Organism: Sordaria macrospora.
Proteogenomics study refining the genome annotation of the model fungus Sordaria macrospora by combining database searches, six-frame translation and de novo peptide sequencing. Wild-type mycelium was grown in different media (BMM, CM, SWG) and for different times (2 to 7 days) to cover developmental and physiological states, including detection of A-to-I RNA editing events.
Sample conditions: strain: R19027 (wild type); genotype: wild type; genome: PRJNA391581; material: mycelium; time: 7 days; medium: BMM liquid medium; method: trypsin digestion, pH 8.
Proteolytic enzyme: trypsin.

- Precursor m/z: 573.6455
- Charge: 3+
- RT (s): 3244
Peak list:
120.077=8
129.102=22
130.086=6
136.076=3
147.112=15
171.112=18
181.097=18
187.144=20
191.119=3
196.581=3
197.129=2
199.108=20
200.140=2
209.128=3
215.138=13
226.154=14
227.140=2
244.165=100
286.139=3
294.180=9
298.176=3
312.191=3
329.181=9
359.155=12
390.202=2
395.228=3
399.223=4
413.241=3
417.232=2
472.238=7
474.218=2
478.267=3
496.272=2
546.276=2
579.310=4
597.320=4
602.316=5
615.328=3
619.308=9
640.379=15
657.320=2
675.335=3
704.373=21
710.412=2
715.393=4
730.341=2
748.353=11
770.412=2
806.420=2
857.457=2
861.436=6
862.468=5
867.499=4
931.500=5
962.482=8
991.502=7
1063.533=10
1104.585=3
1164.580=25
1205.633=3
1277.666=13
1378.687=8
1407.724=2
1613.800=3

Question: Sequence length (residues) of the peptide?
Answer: Its length is 15 residues.

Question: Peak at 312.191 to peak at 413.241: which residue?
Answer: The gap amounts to 101.050; the matching residue is threonine (T) at residue mass 101.048.

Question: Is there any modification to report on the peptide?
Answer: No modifications to list.

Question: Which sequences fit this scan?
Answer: PTITTTIEFIKDDPK
Posterior probability: 99%

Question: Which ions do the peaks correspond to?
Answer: 129.102: y1-H2O, 130.086: y1-NH3, 147.112: y1, 171.112: a2, 181.097: b2-H2O, 187.144: internal TI-CO, 197.129: internal TI-H2O, 199.108: b2, 215.138: internal TI, 226.154: y2-H2O, 227.140: y2-NH3, 244.165: y2, 294.180: b3-H2O, 312.191: b3, 359.155: internal KDD, 390.202: internal IEF, 395.228: b4-H2O, 413.241: b4, 417.232: internal TITT, 472.238: internal IKDD, 474.218: y4, 496.272: b5-H2O, 597.320: b6-H2O, 602.316: y5, 615.328: b6, 704.373: y12^2+, 710.412: b7-H2O, 715.393: y6, 857.457: b8, 862.468: y7, 991.502: y8, 1104.585: y9, 1205.633: y10, 1407.724: y12

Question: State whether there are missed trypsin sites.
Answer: Missed cleavage count: 1; located after K11.

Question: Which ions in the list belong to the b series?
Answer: b2, b3, b4, b6 and b8.

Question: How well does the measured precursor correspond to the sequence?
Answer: A theoretical m/z of 573.6452 puts the error at +0.5 ppm.